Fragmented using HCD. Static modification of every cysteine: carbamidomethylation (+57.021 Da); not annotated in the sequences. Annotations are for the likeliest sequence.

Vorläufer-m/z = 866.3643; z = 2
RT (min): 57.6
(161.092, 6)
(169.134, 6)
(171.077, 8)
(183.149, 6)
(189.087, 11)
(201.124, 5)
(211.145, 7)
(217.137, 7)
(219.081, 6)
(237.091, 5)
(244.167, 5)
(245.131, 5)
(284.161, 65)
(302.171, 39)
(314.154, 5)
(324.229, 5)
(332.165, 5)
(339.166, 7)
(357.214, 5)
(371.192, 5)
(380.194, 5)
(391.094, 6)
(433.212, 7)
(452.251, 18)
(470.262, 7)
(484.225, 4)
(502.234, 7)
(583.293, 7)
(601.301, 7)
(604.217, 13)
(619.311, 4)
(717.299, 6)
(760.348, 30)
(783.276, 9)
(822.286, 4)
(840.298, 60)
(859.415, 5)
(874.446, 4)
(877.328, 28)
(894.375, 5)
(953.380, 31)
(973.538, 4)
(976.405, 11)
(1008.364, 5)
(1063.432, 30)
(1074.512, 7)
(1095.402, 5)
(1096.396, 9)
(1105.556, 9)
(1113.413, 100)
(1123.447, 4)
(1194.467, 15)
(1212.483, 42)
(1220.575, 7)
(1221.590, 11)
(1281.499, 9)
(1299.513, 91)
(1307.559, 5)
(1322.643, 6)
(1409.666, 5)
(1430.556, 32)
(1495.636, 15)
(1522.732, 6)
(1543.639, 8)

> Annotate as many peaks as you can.
237.09 y2 +MS; 783.28 y6; 840.30 y7 +G; 953.38 y8 +L; 1113.41 y9 +C; 1212.48 y10 +V; 1299.51 y11 +S; 1430.56 y12 +M; 1543.64 y13 +L; 189.09 b2 +TS; 302.17 b3 +L; 433.21 b4 +M; 619.31 b6 +SV; 1105.56 b10; 1220.58 b11 +D; 1495.64 b13 +CD; 219.08 y2-H2O; 822.29 y7-H2O; 1095.40 y9-H2O; 1096.40 y9-NH3; 1194.47 y10-H2O; 1281.50 y11-H2O; 171.08 b2-H2O; 284.16 b3-H2O; 502.23 b5-H2O; 601.30 b6-H2O; 161.09 a2; 201.12 internal SL; 217.14 internal LM-CO; 245.13 internal LM; 314.15 internal SLM-H2O; 332.17 internal SLM; 391.09 internal DCD

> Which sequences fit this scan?
TSLMSVCLGRDCDMS
Probability: 0.99

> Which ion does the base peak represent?
Ion y9 is the peak at m/z 1113.413: the last 9 residues (CLGRDCDMS), charge 1+.

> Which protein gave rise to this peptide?
E3 ubiquitin-protein ligase Topors (TOPORS, Q9NS56), residues 1031 to 1045.

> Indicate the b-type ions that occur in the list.
b2, b3, b4, b6, b10, b11 and b13.